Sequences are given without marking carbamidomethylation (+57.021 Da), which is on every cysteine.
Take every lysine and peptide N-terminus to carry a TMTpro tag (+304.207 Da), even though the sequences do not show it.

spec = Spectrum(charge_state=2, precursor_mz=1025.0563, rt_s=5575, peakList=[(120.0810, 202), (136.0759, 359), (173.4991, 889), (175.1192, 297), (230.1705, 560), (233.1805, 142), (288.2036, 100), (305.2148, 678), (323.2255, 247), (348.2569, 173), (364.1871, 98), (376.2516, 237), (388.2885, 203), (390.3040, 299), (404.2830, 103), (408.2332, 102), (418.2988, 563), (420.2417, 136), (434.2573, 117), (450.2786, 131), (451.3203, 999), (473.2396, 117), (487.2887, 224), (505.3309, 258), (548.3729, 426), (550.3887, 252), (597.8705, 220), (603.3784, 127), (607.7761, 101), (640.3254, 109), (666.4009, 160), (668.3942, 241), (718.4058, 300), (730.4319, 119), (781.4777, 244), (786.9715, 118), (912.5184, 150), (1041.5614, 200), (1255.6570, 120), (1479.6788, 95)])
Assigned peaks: 136.0759 [immonium Y], 305.2148 [whole tag], 364.1871 [int. SYL], 390.3040 [a1], 418.2988 [b1], 451.3203 [y1], 473.2396 [int. LMEV], 505.3309 [b2], 550.3887 [y2], 668.3942 [b3], 781.4777 [b4], 912.5184 [b5], 1041.5614 [b6], 1255.6570 [b8]
Peptide candidates:
1. LSYLMEVDEDVK: 0.99
Modifications: only the fixed ones
Monoisotopic mass: 2048.0997 Da
Intensity explained: 45%
Backbone bonds with an ion: 9 of 11
From protein: Cadherin 9 (Cdh9, A0ABK0LDS0)
Position in protein: 404-415
Stretches of unproven order: V7-D8, E9-D10

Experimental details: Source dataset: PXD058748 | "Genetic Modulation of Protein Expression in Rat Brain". Material from Rattus norvegicus was analysed. Conditions of this sample: material: whole brain. The peptides come from proteins digested with trypsin. Note that the data were acquired on Orbitrap Fusion with HCD fragmentation.